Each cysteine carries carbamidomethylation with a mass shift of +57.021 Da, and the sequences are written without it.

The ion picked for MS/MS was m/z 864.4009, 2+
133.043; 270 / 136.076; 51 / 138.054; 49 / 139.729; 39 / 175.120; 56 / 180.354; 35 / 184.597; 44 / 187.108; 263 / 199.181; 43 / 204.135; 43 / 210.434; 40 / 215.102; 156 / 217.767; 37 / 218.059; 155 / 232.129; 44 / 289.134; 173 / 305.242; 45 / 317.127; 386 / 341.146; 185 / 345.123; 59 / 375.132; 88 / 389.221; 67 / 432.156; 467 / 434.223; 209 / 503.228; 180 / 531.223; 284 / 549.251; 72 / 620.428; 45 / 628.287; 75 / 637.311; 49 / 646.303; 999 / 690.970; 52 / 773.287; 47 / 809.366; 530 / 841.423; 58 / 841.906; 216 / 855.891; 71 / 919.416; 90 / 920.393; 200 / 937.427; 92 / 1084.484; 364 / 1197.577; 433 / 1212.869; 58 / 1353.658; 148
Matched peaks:
133.043	Imm-C(cam)
136.076	Imm-Y
187.108	a2
204.135	y2
215.102	b2
218.059	internal CG
317.127	internal VCG
375.132	b3
389.221	internal LFQ
432.156	b4
434.223	y4
503.228	a5
531.223	b5
549.251	y5
628.287	y6-H2O
646.303	y6
809.366	y7
855.891	p-NH3++
920.393	y8-NH3
937.427	y8
1084.484	y9
1197.577	y10
1353.658	y12
Hits: {"DVCGVLFQYPDTEGK": "99%"}
Chemical formula: C76H114N18O26S; Calculated mass: 1726.7872 Da; Precursor mass error: +0.0 ppm; Intensity explained: 79%; Cleavages seen: 11 of 14; Species: Mus musculus

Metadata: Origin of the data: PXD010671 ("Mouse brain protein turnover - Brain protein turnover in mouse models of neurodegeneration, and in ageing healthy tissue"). The sample was prepared from Mus musculus. Sample conditions: medium: heavy lysine (13C6-lysine) diet. The protease used was trypsin. Instrument and fragmentation method: Q Exactive, HCD.